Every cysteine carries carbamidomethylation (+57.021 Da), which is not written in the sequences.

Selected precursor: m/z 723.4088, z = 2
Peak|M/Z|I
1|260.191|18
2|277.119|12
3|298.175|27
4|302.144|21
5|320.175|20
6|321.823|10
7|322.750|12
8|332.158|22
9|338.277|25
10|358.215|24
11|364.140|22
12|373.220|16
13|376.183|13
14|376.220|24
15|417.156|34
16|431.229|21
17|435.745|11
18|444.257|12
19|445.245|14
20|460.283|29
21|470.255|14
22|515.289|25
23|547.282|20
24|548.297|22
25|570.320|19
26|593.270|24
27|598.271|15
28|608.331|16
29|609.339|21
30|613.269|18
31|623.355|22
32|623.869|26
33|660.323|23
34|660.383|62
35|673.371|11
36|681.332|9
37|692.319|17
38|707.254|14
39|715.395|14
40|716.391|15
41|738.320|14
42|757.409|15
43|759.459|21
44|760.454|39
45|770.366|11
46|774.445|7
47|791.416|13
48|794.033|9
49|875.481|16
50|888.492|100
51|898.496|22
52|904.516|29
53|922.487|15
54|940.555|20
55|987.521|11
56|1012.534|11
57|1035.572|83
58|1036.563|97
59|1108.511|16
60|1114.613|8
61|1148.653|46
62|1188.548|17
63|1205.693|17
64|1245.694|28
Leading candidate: SLPIFEVQRPFL (confidence 99%)
Molecular formula: C70H108N16O17
Calculated mass: 1444.8078 Da
Error: -3.3 ppm
Intensity explained: 33%
From protein: Plasma protease C1 inhibitor (Serping1, P97290)
Protein positions: 471-482
Protein's organism: Mus musculus
Fragment matches:
298.175 → b3
358.215 → y3-H2O
376.183 → int(FEV)
376.220 → y3
435.745 → y7-H2O 2+
515.289 → y4-NH3
623.355 → y10 2+
660.383 → y5
759.459 → y6
888.492 → y7
1035.572 → y8
1148.653 → y9
1245.694 → y10

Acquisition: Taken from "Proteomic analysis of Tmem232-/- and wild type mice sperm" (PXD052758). In terms of species, the sample is from Mus musculus. Protease for the digest: trypsin. Spectra were acquired on timsTOF Pro. Fragment m/z values are singly charged equivalents where a charge could be assigned, and as recorded otherwise.